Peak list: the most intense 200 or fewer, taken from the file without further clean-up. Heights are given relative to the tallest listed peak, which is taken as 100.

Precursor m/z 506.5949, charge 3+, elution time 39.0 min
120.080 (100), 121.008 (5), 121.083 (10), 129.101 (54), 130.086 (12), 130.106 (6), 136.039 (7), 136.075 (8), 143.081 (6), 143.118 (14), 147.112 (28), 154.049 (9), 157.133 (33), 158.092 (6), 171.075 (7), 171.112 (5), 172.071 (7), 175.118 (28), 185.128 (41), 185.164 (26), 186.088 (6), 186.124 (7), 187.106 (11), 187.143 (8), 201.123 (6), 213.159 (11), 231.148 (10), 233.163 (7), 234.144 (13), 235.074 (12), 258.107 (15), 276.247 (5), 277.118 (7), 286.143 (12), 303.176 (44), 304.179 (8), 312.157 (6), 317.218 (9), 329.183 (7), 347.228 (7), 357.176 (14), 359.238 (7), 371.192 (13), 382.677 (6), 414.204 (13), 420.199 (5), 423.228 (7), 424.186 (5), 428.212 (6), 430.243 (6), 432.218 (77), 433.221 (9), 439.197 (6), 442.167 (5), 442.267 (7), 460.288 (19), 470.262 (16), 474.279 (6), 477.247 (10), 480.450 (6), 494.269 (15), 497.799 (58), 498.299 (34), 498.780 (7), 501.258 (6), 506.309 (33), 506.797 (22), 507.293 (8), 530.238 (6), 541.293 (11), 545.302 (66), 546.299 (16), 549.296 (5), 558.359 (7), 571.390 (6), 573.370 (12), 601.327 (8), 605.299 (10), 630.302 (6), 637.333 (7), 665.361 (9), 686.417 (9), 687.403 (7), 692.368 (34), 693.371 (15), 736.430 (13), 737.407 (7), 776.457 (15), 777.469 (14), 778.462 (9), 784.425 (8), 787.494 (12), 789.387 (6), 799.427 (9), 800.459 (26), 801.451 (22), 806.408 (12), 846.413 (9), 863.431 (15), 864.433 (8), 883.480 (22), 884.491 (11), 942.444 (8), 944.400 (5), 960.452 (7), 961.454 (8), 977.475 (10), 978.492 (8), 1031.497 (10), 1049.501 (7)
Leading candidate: LAADVANGNFLEQR (prob. 99%)
Modifications: none
Formula: C65H104N20O22
Mass error: -0.4 ppm
Explained intensity: 44%
Source protein: Protein meg-1 (meg-1, Q21126)
Precursor neutral mass: 1516.763 Da
Order not fixed by the main ion series: L1-A2, A3-D4
Explained peaks: 120.08 = immonium F, 432.22 = y3, 545.30 = y4, 303.18 = y2, 185.13 = b2, 692.37 = y5, 157.13 = a2, 175.12 = y1, 470.26 = b5, 693.37 = y5 M+1, 258.11 = EQ internal, 863.43 = y7, 143.12 = VA-CO internal, 357.18 = AADV internal, 371.19 = b4, 414.20 = y3-H2O, 806.41 = y6, 541.29 = b6, 1031.50 = y9-NH3, 121.08 = immonium F M+1, 977.48 = y8, 433.22 = y3 M+1, 846.41 = y7-NH3, 304.18 = y2 M+1, 864.43 = y7 M+1, 172.07 = NG internal, 637.33 = b7-H2O, 960.45 = y8-NH3, 442.27 = a5, 186.09 = AN internal, 789.39 = y6-NH3, 143.08 = AA internal, 158.09 = y1-NH3, 171.11 = VA internal

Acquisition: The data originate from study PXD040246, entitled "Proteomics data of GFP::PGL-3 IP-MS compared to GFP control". The sample derives from Caenorhabditis elegans. Sample details: material: embryos; treatment: heat stress (26 °C); extract: GFP-Trap immunoprecipitation. The sample was digested using trypsin. Data were collected with HCD fragmentation on Orbitrap Exploris 480.